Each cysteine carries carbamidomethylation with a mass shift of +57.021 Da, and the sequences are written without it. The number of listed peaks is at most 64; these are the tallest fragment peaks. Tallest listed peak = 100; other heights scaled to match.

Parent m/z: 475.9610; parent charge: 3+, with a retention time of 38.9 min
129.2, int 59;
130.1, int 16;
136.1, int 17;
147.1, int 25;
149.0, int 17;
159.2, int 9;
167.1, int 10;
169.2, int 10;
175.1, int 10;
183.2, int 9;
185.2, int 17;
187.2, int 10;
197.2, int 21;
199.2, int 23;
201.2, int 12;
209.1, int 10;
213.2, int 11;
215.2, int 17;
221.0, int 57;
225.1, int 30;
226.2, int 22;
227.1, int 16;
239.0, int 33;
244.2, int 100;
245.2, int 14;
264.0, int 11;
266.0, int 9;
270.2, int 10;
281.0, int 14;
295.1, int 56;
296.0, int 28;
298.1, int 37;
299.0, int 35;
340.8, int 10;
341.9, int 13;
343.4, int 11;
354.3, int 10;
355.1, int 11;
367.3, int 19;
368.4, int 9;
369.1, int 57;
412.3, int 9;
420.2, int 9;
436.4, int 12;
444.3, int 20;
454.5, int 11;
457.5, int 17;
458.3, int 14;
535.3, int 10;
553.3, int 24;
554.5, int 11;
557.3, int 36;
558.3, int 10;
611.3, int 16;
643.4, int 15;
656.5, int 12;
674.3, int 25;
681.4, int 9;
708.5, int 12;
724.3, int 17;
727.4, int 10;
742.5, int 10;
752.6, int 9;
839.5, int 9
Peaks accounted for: y1-18 = 129.2, y1 = 147.1, a2 = 215.2, b2-18 = 225.1, y2 = 244.2, y3 or a3 = 343.4, y4 = 444.3, b5-18 = 553.3, b5-18 isotope = 554.5, y5 = 557.3, y5 isotope = 558.3, y6 = 656.5, y7 = 727.4
Call: ELKTVQAVLTVPK
ID confidence: 0.99
Mods: none
Theoretical neutral mass: 1424.8603 Da
Intensity explained: 29%
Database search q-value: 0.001
Protein: Pigment epithelium-derived factor (SERPINF1, P36955)
Position in protein: 304-316
Stretches of unproven order: E1-Q6, T10-V11

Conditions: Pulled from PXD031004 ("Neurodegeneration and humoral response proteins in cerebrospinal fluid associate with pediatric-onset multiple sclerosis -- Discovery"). Species sampled: Homo sapiens. Experimental condition: material: cerebrospinal fluid; time: first demyelinating attack. Proteolytic enzyme: trypsin. Recorded on Orbitrap Fusion. Fragment masses are of low resolution, good to about 0.5 m/z.